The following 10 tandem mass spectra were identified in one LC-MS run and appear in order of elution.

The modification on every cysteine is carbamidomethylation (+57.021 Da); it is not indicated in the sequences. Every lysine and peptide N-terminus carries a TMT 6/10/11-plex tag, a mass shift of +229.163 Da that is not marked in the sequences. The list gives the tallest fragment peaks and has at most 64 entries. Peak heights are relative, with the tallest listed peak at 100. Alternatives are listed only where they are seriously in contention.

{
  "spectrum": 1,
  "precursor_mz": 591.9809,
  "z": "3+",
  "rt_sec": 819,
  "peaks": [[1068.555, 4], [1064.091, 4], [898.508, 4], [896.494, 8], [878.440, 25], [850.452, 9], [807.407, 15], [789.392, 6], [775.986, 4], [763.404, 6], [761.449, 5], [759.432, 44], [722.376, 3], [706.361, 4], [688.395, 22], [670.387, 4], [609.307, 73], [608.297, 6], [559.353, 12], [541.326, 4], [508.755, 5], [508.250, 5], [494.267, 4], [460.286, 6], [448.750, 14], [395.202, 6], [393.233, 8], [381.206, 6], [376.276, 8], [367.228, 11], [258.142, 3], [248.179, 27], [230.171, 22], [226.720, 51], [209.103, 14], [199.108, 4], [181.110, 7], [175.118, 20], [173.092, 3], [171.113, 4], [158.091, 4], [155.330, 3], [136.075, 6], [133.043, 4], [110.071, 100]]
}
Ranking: {"YTDPTAHAEVTAIR": "99%"}
Theoretical neutral mass: 1772.9260 Da; Precursor error: -2.9 ppm; Bond coverage: 10 of 13; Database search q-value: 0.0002; Taxon: Arabidopsis thaliana; Precursor neutral mass: 1772.921 Da; Order not fixed by the main ion series: T2-D3, T11-I13
Marked peaks: 110.071 H immonium; 136.075 Y immonium; 158.091 y1-NH3; 171.113 PT-CO internal; 173.092 TA internal; 175.118 y1; 181.110 AH-CO internal; 199.108 PT internal; 209.103 AH internal; 230.171 tag ion; 393.233 b1; 448.750 y8(2+); 460.286 y4; 508.250 b7(2+); 508.755 b7(2+) isotope; 559.353 y5; 608.297 b9(2+); 609.307 b3; 670.387 y6-H2O; 688.395 y6; 706.361 b4; 759.432 y7; 789.392 b5-H2O; 807.407 b5; 850.452 a6; 878.440 b6; 896.494 y8

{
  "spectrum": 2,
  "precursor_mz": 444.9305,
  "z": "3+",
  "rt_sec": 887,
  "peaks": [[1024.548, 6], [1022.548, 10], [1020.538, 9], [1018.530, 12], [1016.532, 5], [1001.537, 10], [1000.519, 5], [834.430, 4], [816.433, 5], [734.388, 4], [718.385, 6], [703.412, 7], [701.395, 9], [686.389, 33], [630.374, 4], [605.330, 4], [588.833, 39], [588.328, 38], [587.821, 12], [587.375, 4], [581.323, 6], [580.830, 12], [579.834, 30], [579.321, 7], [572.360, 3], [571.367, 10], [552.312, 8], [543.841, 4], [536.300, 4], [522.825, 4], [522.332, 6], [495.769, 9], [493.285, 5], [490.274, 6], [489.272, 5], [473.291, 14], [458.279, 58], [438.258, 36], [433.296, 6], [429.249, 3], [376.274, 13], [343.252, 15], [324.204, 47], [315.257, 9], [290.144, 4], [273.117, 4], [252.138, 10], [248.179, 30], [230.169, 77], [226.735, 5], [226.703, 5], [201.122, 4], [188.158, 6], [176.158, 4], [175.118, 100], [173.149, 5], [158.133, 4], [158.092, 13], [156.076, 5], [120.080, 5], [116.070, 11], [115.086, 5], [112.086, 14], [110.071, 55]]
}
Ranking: {"LDLDKDR": "99%"}
Theoretical neutral mass: 1331.7815 Da; Precursor error: -8.8 ppm; Bond coverage: 6 of 6; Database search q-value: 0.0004; Taxon: Arabidopsis thaliana; Precursor neutral mass: 1331.770 Da; Order not fixed by the main ion series: none
Marked peaks: 112.086 R-NH3 immonium; 158.092 y1-NH3; 175.118 y1; 230.169 tag ion; 273.117 y2-NH3; 290.144 y2; 315.257 a1; 324.204 y3(2+); 343.252 b1; 429.249 y5-H2O(2+); 438.258 y5(2+); 458.279 b2; 473.291 DK internal; 495.769 y6(2+); 522.332 b5(2+); 522.825 b5(2+) isotope; 571.367 b3; 579.834 b6(2+); 630.374 y3-NH3; 686.389 b4; 701.395 DLDK internal

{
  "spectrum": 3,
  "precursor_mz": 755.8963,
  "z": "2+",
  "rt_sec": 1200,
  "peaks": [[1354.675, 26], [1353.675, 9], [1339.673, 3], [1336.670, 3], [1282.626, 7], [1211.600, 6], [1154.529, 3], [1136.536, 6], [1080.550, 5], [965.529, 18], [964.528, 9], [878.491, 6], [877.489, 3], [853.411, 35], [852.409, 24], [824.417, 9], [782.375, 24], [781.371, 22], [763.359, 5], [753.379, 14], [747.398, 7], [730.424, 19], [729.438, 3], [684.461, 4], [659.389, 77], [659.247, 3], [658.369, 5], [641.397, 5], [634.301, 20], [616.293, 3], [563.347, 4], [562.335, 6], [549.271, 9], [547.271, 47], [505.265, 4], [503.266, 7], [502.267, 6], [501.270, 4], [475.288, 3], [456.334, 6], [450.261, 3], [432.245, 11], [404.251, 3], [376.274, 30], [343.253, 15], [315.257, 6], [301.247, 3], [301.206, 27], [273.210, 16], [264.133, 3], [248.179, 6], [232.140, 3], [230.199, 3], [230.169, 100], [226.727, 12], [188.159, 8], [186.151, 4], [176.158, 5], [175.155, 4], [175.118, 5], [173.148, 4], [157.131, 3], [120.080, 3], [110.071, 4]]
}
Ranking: {"AMDSFAPGEK": "99%"}
Theoretical neutral mass: 1509.7903 Da; Precursor error: -8.1 ppm; Bond coverage: 8 of 9; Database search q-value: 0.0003; Taxon: Arabidopsis thaliana; Precursor neutral mass: 1509.778 Da; Order not fixed by the main ion series: G8-E9
Marked peaks: 120.080 F immonium; 230.169 tag ion; 273.210 a1; 301.206 b1; 376.274 y1; 404.251 a2; 432.245 b2; 547.271 b3; 562.335 y3; 563.347 y3 isotope; 616.293 b4-H2O; 634.301 b4; 659.389 y4; 730.424 y5; 753.379 a5; 763.359 b5-H2O; 781.371 b5; 824.417 a6; 852.409 b6; 877.489 y6; 964.528 y7

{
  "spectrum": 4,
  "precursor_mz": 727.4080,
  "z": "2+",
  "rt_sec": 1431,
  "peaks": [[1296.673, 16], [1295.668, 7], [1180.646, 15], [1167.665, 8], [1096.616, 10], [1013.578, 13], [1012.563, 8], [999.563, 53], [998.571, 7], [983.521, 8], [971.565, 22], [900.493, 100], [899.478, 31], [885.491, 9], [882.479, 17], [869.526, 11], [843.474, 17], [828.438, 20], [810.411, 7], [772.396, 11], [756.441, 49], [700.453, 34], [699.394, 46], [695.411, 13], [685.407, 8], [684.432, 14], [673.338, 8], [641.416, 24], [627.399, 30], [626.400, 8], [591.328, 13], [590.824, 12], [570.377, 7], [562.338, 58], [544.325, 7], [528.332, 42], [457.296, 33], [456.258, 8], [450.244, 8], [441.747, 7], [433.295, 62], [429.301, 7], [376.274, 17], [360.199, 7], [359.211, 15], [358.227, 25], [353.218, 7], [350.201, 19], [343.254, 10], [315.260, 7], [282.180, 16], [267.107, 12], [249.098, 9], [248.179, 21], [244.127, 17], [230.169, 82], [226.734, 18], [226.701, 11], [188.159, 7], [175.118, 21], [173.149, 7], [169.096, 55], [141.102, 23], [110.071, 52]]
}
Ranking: {"GDAAEVLLPPSR": "85%"}
Theoretical neutral mass: 1452.8139 Da; Precursor error: -8.6 ppm; Bond coverage: 7 of 11; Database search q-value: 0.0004; Precursor neutral mass: 1452.801 Da; Order not fixed by the main ion series: D2-E5, P10-S11
Marked peaks: 175.118 y1; 230.169 tag ion; 359.211 y3; 456.258 y4; 673.338 b5; 772.396 b6; 885.491 b7; 998.571 b8; 1167.665 y11
Likely co-fragmented peptide: QVALDSGVPAIAEHEGK/3 at m/z 727.07, with 376.274 y1; 433.295 y2; 457.296 b2; 528.332 b3; 562.338 y3; 641.416 b4; 699.394 y4; 756.441 b5; 828.438 y5; 843.474 b6; 899.478 y6; 900.493 b7; 999.563 b8; 1012.563 y7; 1096.616 b9; 1180.646 y9

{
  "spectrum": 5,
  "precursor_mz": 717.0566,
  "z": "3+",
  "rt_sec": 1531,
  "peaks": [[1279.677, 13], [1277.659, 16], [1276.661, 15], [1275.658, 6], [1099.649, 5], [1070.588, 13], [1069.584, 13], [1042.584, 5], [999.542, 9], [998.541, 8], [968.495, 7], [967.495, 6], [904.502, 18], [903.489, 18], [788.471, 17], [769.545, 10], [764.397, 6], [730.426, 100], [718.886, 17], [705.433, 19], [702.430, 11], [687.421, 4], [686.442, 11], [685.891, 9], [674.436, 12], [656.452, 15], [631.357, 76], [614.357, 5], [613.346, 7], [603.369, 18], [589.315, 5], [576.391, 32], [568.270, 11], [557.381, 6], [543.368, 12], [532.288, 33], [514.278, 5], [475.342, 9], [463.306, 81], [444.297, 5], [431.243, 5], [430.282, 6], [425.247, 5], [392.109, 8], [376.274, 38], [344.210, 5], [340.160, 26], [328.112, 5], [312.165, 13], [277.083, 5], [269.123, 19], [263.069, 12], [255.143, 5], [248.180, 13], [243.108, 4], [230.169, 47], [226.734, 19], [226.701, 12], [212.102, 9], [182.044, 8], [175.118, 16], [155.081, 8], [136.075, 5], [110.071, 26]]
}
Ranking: {"NSTVVPGGGAIDM[Oxidation]EISK": "99%"}
Theoretical neutral mass: 2148.1502 Da; Precursor error: -1.0 ppm; Bond coverage: 12 of 16; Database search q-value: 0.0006; Taxon: Arabidopsis thaliana; Precursor neutral mass: 2148.148 Da; Order not fixed by the main ion series: P6-G9, D12-M13
Marked peaks: 155.081 PG internal; 212.102 PGG internal; 230.169 tag ion; 243.108 GGGA internal; 263.069 DM[Oxidation] internal; 269.123 PGGG internal; 277.083 M[Oxidation]E internal; 340.160 PGGGA internal; 344.210 b1; 376.274 y1; 392.109 DM[Oxidation]E internal; 431.243 b2; 463.306 y2; 514.278 b3-H2O; 532.288 b3; 576.391 y3; 603.369 a4; 613.346 b4-H2O; 614.357 b4-H2O isotope; 631.357 b4; 687.421 y4-H2O; 702.430 a5; 705.433 y4; 730.426 b5; 788.471 y5-CH4SO; 903.489 y16(2+); 967.495 y6; 968.495 y6 isotope; 998.541 b9; 999.542 b9 isotope; 1069.584 b10; 1070.588 b10 isotope; 1279.677 b12-H2O

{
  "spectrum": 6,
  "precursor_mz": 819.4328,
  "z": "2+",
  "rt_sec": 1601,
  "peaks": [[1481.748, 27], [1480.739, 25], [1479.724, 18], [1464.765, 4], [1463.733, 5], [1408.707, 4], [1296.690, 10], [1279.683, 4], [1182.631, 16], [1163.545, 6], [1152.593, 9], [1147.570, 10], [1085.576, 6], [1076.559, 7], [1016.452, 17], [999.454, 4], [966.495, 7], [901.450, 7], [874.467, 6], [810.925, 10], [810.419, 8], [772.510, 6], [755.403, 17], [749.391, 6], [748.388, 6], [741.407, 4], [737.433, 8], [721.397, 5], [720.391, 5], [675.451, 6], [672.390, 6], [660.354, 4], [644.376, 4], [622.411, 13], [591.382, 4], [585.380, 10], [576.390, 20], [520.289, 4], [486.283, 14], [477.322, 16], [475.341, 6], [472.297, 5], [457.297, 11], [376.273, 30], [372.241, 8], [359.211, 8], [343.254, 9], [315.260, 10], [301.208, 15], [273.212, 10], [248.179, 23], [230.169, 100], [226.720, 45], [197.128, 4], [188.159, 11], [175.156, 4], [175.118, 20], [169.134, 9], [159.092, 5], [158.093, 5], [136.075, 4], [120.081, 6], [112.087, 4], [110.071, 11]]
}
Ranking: {"AANWNDDFVK": "99%"}
Theoretical neutral mass: 1636.8615 Da; Precursor error: -6.4 ppm; Bond coverage: 8 of 9; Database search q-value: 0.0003; Precursor neutral mass: 1636.851 Da; Order not fixed by the main ion series: N5-D6
Marked peaks: 120.081 F immonium; 159.092 W immonium; 230.169 tag ion; 273.212 a1; 301.208 b1; 372.241 b2; 376.273 y1; 475.341 y2; 486.283 b3; 622.411 y3; 720.391 y4-NH3; 737.433 y4; 810.419 p-H2O(2+); 810.925 p-NH3(2+); 901.450 b6; 966.495 y6; 999.454 b7-NH3; 1016.452 b7; 1152.593 y7; 1163.545 b8

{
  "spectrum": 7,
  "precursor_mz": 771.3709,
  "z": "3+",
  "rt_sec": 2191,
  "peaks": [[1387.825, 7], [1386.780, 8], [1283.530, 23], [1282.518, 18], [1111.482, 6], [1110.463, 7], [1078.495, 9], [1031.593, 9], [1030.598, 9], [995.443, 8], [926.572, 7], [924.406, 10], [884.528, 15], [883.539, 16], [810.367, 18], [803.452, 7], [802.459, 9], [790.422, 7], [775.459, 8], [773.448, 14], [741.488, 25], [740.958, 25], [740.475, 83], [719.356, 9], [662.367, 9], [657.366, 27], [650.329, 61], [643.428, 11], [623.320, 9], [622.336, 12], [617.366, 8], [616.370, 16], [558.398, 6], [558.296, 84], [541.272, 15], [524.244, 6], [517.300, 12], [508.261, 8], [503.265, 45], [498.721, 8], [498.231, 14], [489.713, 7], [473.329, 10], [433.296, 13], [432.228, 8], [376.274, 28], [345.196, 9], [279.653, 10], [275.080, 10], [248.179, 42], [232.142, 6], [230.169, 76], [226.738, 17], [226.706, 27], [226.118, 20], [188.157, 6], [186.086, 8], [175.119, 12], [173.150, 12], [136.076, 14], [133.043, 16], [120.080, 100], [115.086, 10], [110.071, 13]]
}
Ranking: {"DSAFCNADGDFLLVPQTGR": "99%"}
Theoretical neutral mass: 2311.1106 Da; Precursor error: -8.5 ppm; Bond coverage: 14 of 18; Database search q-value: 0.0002; Precursor neutral mass: 2311.091 Da; Order not fixed by the main ion series: G9-D10, P15-T17
Marked peaks: 120.080 F immonium; 133.043 C(cam) immonium; 175.119 y1; 230.169 tag ion; 232.142 y2; 279.653 y5(2+); 345.196 b1; 432.228 b2; 503.265 b3; 541.272 y5-NH3; 558.296 y5; 622.336 a4; 650.329 b4; 657.366 y6; 810.367 b5; 883.539 y8; 884.528 y8 isotope; 924.406 b6; 995.443 b7; 1030.598 y9; 1031.593 y9 isotope; 1110.463 b8; 1111.482 b8 isotope; 1282.518 b10; 1283.530 b10 isotope

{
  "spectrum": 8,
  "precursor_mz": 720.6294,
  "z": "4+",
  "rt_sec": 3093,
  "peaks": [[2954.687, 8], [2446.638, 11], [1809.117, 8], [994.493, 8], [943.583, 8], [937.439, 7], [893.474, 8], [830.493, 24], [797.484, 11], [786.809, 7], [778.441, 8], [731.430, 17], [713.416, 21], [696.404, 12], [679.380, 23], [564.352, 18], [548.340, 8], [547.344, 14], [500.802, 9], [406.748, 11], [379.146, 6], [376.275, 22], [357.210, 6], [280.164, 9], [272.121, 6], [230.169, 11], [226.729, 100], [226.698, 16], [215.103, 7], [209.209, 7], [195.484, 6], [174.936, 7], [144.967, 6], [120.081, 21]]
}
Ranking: {"AVFPSVIGAVDGVEAMDVDVDSTK": "90%"}
Theoretical neutral mass: 2878.5040 Da; Precursor error: -5.4 ppm; Bond coverage: 9 of 23; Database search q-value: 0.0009; Precursor neutral mass: 2878.488 Da; Order not fixed by the main ion series: A1-F3, P4-S5, G8-V18, S22-T23
Marked peaks: 120.081 F immonium; 215.103 VD internal; 230.169 tag ion; 272.121 VDG internal; 357.210 SVIG internal; 376.275 y1; 547.344 b3; 548.340 b3 isotope; 564.352 y3; 679.380 y4; 713.416 b5-H2O; 731.430 b5; 778.441 y5; 830.493 b6; 893.474 y6; 943.583 b7

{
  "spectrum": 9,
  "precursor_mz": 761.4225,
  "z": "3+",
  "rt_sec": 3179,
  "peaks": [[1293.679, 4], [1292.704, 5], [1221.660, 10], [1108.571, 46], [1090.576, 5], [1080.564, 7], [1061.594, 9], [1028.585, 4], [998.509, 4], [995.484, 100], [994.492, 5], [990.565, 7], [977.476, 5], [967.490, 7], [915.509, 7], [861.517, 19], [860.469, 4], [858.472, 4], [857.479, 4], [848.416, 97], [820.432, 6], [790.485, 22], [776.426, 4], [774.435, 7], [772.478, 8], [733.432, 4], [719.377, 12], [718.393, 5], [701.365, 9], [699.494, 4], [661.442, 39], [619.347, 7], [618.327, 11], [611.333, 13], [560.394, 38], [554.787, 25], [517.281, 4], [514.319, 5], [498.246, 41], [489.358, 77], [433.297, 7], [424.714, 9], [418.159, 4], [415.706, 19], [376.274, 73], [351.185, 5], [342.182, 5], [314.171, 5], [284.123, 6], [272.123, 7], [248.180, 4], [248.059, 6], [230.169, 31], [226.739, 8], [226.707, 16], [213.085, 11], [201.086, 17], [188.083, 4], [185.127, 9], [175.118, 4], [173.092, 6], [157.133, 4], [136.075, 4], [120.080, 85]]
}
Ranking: {"ASETTEFIIAEAETALK": "99%"}
Theoretical neutral mass: 2281.2459 Da; Precursor error: -0.1 ppm; Bond coverage: 14 of 16; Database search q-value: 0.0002; Precursor neutral mass: 2281.246 Da; Order not fixed by the main ion series: A1-E3
Marked peaks: 120.080 F immonium; 157.133 IA-CO internal; 173.092 TA internal; 185.127 IA internal; 201.086 AE internal; 230.169 tag ion; 272.123 AEA internal; 314.171 IAE internal; 376.274 y1; 489.358 y2; 517.281 b3; 560.394 y3; 618.327 b4; 661.442 y4; 701.365 b5-H2O; 719.377 b5; 772.478 y5-H2O; 790.485 y5; 820.432 a6; 848.416 b6; 861.517 y6; 967.490 a7; 977.476 b7-H2O; 990.565 y7; 995.484 b7; 1061.594 y8; 1080.564 a8; 1108.571 b8; 1221.660 b9

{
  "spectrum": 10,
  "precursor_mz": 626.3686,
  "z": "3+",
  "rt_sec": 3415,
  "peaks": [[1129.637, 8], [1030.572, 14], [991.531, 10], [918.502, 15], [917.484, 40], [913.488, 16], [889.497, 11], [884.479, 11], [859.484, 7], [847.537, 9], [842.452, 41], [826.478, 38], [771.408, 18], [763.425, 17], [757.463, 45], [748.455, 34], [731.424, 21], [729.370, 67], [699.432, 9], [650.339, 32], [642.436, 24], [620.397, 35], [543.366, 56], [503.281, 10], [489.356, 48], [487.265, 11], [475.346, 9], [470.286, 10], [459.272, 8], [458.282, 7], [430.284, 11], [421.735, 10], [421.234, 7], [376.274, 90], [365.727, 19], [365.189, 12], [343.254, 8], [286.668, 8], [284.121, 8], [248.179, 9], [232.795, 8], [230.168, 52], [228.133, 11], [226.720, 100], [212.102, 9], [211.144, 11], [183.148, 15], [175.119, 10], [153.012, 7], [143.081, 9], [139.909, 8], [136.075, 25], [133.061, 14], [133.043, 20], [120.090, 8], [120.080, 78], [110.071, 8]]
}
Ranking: {"SLIVDCIVQMIK": "99%"}
Theoretical neutral mass: 1876.0932 Da; Precursor error: -4.9 ppm; Bond coverage: 10 of 11; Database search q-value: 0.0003; Precursor neutral mass: 1876.084 Da; Order not fixed by the main ion series: S1-L2
Marked peaks: 133.043 C(cam) immonium; 230.168 tag ion; 376.274 y1; 430.284 b2; 489.356 y2; 543.366 b3; 620.397 y3; 642.436 b4; 731.424 y4-NH3; 748.455 y4; 757.463 b5; 889.497 a6; 917.484 b6; 918.502 b6 isotope; 1030.572 b7; 1129.637 b8

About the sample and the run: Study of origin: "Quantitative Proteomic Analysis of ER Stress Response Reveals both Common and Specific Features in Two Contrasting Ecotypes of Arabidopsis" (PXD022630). The biological material was derived from Arabidopsis thaliana. Recorded for this sample: material: whole seedlings. Digested with trypsin. Mass spectrometer: Q Exactive. Fragmentation method: HCD.